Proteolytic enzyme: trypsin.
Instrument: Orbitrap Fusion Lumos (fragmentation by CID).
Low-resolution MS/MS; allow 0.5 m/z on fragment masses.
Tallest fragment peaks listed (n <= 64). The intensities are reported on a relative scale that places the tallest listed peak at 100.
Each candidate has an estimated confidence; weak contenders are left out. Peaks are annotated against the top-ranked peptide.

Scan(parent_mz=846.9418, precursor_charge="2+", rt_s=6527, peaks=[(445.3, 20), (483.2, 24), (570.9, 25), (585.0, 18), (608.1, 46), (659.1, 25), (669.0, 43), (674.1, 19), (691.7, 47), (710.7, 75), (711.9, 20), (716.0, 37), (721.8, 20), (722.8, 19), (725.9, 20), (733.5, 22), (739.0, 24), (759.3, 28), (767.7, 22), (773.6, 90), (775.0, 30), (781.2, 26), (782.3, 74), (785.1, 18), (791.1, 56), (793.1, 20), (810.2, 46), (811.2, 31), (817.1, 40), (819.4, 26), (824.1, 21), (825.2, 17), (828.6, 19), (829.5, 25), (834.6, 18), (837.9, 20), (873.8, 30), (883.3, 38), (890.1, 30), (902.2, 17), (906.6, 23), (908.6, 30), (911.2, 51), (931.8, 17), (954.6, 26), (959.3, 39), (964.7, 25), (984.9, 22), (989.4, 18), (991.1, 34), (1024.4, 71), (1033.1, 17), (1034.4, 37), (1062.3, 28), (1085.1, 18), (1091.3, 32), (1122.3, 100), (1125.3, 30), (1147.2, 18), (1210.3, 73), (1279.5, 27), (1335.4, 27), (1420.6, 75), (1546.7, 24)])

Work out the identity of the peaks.
ion	m/z
y4	445.3
y5	608.1
y6	739.0
y7	810.2
y8	911.2
y9	1024.4
y10	1210.3
y12	1420.6
y12²⁺	710.7
y13²⁺	775.0
b5	483.2
b6	669.0
b7	782.3
b8	883.3
b14	1546.7
precursor-H2O²⁺	837.9

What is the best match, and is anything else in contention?
SGQPIWLTAMYQGLK - 99%

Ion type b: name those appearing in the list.
b5, b6, b7, b8 and b14.

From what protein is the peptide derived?
Ectonucleotide pyrophosphatase/phosphodiesterase family member 3 (Enpp3, Q6DYE8), residues 251 to 265.

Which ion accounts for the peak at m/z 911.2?
The peak at m/z 911.2 belongs to y8, i.e. the last 8 residues (TAMYQGLK), charge 1+.